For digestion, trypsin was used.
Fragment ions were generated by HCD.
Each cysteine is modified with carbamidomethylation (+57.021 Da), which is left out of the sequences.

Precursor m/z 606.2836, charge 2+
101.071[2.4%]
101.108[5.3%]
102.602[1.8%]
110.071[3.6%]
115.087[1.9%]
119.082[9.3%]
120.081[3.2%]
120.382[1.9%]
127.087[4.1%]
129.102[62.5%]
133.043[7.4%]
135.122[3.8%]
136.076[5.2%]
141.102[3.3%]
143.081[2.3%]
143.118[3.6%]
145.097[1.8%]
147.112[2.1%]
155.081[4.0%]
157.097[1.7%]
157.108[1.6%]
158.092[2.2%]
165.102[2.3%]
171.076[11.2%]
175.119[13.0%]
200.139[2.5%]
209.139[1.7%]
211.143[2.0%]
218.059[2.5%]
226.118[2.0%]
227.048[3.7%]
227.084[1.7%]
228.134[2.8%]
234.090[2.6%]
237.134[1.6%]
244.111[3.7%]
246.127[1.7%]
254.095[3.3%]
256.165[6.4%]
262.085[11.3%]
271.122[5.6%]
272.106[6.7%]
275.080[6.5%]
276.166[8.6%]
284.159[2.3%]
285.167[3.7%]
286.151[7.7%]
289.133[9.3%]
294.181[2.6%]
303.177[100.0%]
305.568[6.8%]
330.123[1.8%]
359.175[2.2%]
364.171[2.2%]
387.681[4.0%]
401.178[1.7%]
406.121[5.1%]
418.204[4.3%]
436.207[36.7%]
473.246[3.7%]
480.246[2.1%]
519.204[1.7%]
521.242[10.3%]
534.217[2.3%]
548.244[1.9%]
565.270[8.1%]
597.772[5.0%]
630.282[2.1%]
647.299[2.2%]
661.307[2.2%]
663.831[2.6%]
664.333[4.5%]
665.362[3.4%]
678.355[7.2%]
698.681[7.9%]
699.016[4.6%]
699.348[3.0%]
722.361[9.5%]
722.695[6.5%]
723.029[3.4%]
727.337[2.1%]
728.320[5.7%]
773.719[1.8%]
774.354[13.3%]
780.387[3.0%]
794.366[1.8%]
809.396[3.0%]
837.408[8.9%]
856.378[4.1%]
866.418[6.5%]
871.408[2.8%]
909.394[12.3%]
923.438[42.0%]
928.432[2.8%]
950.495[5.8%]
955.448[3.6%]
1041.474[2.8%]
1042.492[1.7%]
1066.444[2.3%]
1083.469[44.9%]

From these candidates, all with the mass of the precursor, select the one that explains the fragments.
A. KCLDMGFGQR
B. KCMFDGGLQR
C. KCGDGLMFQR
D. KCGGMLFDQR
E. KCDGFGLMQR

Answer D: KCGGMLFDQR.

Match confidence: 90%
Peak assignments:
- y1, 175.12
- y2, 303.18
- y3, 418.20
- y4, 565.27
- y5, 678.36
- y6, 809.40
- y7, 866.42
- y8, 923.44
- y9, 1083.47
- b2, 289.13
- b5, 534.22
- b6, 647.30
- b7, 794.37
- b8, 909.39
- y1-H2O, 157.11
- y1-NH3, 158.09
- y2-H2O, 285.17
- y2-NH3, 286.15
- y3-NH3, 401.18
- y4-NH3, 548.24
- y9-NH3, 1066.44
- b2-H2O, 271.12
- b2-NH3, 272.11
- a1, 101.11
- precursor-NH3++, 597.77
- internal-CG, 218.06
- internal-CGG, 275.08
- internal-GGML, 359.18
- internal-CGGM, 406.12
- Q immonium, 101.07
- F immonium, 120.08
- C(cam) immonium, 133.04